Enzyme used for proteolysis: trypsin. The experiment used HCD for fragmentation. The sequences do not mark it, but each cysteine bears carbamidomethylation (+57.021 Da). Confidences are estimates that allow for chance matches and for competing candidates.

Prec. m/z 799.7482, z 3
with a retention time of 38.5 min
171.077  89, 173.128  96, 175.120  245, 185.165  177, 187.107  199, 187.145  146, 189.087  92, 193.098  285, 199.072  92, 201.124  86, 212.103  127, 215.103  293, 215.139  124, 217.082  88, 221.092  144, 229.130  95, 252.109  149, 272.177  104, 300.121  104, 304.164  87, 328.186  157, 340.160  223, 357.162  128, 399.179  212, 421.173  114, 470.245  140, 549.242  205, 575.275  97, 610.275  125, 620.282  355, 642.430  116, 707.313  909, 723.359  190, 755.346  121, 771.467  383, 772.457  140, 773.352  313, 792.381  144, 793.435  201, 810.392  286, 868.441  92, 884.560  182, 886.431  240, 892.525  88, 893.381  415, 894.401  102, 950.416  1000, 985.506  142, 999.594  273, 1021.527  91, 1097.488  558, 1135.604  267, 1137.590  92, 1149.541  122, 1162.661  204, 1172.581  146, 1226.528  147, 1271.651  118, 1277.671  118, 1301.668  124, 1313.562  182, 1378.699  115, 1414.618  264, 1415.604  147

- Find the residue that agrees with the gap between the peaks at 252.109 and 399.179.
  The step is 147.070; phenylalanine (F) has residue mass 147.068 and matches it.

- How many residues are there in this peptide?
  20 residues.

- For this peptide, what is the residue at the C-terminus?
  K, that is, lysine.

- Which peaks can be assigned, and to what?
  y3++ +IIK 187.145, y7 892.525, y9 +NE 1135.604, b2 +HN 252.109, b3 +F 399.179, b5 +PN 610.275, b6 +I 723.359, b7 +S 810.392, b10 +PNQ 1149.541, b10++ 575.275, b7-H2O 792.381

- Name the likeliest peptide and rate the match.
  1) HNFPNISPNQINEVYEQIIK	99%
Further peaks fit a co-eluting peptide: ITDSPCVLVTSEFGWSANMER/3 at m/z 800.37, with y1 175.120, b2 215.139, y2 304.164, y5 620.282, y6 707.313, b7 773.352, b8 886.431, y8 950.416, b9 985.506, y9 1097.488, y10 1226.528, y11 1313.562, y12 1414.618